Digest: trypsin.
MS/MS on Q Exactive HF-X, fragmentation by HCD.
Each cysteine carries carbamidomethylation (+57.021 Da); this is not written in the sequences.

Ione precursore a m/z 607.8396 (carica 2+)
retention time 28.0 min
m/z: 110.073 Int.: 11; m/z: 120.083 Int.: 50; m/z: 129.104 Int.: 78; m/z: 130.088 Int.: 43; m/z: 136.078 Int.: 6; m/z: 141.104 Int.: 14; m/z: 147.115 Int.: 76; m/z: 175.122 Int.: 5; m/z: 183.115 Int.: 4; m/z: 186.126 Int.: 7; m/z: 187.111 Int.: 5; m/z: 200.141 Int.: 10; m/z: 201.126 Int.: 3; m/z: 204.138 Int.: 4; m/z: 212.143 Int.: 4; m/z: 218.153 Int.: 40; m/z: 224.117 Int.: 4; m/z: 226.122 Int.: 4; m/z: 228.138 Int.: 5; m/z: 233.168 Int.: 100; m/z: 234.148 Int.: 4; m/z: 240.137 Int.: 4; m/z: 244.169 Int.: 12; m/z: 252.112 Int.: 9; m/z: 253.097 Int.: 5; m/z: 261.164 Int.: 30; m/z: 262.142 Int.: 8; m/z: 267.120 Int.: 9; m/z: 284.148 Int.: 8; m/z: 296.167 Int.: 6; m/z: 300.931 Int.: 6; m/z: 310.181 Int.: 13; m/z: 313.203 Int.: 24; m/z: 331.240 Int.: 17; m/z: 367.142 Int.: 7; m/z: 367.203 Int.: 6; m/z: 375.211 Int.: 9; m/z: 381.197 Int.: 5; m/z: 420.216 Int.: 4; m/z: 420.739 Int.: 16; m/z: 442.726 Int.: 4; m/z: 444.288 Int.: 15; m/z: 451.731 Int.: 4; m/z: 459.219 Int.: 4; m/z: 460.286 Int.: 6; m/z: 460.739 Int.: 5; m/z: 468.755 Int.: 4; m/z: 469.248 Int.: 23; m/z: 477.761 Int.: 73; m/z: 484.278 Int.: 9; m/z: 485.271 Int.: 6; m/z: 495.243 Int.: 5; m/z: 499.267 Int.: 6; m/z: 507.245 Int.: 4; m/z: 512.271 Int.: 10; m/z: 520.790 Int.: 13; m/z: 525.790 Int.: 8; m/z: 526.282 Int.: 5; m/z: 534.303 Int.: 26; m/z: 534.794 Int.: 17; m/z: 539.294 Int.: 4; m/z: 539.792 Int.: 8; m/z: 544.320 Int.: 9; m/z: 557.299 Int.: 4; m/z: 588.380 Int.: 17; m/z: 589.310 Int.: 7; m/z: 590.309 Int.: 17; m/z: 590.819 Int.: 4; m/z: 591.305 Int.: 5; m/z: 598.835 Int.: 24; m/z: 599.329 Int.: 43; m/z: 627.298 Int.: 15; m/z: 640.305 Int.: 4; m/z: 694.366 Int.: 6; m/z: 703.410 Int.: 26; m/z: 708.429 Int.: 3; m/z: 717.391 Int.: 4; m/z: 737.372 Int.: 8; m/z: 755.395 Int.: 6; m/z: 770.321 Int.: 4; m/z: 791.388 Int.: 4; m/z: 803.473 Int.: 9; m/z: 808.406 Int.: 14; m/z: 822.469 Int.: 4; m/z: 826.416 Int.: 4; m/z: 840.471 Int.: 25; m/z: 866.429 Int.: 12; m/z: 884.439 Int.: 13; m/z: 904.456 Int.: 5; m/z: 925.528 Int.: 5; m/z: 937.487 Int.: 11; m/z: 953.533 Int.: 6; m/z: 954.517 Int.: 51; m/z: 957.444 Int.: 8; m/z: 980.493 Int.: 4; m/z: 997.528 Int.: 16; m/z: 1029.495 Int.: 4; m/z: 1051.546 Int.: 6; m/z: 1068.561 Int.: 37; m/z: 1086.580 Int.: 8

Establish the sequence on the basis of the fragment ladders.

The precursor's neutral mass is 1213.665 Da, given m/z 607.8396 and charge 2+.

Start at 19.018 (water plus a proton) and follow the y series from the C-terminus:
y1 147.115: +128.097 = K
y2 218.153: +71.038 = A
y3 331.240: +113.087 = L/I
y4 460.286: +129.046 = E
y5 588.380: +128.094 = K
y6 703.410: +115.030 = D
y7 840.471: +137.061 = H
y8 954.517: +114.046 = N
From the last y ion to the whole peptide (MH+): 260.15 = a gap, perhaps F + L/I

The b series goes from the N-terminus, and its starting value is a proton (1.007):
b2 261.164: +260.157 = a gap, perhaps F + L/I
b3 375.211: +114.047 = N
b4 512.271: +137.060 = H
b5 627.298: +115.027 = D
b6 755.395: +128.097 = K
b7 884.439: +129.044 = E
b8 997.528: +113.089 = L/I
b9 1068.561: +71.033 = A
Remaining mass between the last b ion and MH+ - H2O: 128.10 = K

Putting the steps together: <260.157>NHDKELAK. This is not a full sequence. Read L as L or I.

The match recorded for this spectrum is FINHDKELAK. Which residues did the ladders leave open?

The gap of 260.157 is FI, calculated 260.152.
Its calculated mass is 1213.646 Da, and the precursor gives 1213.665.

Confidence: 0.99
Peak assignments: 147.115 is y1 | 218.153 is y2 | 331.240 is y3 | 460.286 is y4 | 588.380 is y5 | 703.410 is y6 | 840.471 is y7 | 420.739 is y7^2+ | 954.517 is y8 | 477.761 is y8^2+ | 534.303 is y9^2+ | 261.164 is b2 | 375.211 is b3 | 512.271 is b4 | 627.298 is b5 | 755.395 is b6 | 884.439 is b7 | 442.726 is b7^2+ | 997.528 is b8 | 499.267 is b8^2+ | 1068.561 is b9 | 129.104 is y1-H2O | 130.088 is y1-NH3 | 200.141 is y2-H2O | 201.126 is y2-NH3 | 937.487 is y8-NH3 | 468.755 is y8-H2O^2+ | 469.248 is y8-NH3^2+ | 525.790 is y9-NH3^2+ | 495.243 is b4-NH3 | 866.429 is b7-H2O | 980.493 is b8-NH3 | 1051.546 is b9-NH3 | 233.168 is a2 | 598.835 is precursor-H2O^2+ | 599.329 is precursor-NH3^2+ | 224.117 is NH-CO internal | 228.138 is IN internal | 252.112 is NH internal | 253.097 is HD internal | 367.142 is NHD internal | 381.197 is HDK internal | 110.073 is imm. H | 120.083 is imm. F